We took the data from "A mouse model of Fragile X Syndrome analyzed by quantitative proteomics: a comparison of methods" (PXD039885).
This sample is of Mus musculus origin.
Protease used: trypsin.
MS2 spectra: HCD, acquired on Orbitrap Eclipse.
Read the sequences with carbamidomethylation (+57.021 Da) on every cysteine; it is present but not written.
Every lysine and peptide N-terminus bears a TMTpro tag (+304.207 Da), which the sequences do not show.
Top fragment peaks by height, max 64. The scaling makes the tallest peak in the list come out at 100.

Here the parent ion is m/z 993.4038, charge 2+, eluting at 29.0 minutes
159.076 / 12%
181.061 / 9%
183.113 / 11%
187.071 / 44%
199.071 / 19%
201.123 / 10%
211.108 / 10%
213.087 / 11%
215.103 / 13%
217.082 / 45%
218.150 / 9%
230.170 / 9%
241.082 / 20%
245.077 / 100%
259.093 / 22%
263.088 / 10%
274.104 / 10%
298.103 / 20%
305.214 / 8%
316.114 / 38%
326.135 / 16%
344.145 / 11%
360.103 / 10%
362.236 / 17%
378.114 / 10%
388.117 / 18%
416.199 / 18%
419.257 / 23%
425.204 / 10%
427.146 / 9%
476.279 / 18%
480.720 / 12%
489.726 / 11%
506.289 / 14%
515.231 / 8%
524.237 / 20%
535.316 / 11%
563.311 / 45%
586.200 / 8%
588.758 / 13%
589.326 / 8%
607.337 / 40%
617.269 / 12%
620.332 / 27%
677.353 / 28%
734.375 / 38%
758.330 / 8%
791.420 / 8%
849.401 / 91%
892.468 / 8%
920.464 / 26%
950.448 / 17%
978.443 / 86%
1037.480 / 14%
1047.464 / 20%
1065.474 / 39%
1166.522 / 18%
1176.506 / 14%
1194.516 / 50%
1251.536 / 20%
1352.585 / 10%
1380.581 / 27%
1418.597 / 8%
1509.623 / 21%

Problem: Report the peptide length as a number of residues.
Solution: The peptide is 18 residues long.

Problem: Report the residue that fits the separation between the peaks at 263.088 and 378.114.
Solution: Gap of 115.026 observed, consistent with residue mass 115.027 for aspartate (D).

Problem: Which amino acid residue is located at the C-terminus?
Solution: Aspartate, written D.

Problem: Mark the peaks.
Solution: 263.088: y2 | 378.114: y3 | 362.236: b1 | 419.257: b2 | 476.279: b3 | 563.311: b4 | 620.332: b5 | 677.353: b6 | 734.375: b7 | 849.401: b8 | 978.443: b9 | 1065.474: b10 | 1194.516: b11 | 1251.536: b12 | 1380.581: b13 | 1509.623: b14 | 245.077: y2-H2O | 360.103: y3-H2O | 1047.464: b10-H2O | 1176.506: b11-H2O | 535.316: a4 | 950.448: a9 | 1037.480: a10 | 1166.522: a11 | 1352.585: a13 | 159.076: int(EG-CO) | 187.071: int(EG) | 199.071: int(ES-H2O) | 215.103: int(VD) | 217.082: int(ES) | 241.082: int(EE-H2O) | 259.093: int(EE) | 274.104: int(SEG) | 298.103: int(EGE-H2O) | 316.114: int(EGE) | 326.135: int(EVD-H2O) | 344.145: int(EVD) | 305.214: intact tag

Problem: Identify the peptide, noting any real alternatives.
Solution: GGGSGGGDESEGEEVDED (prob. 99%)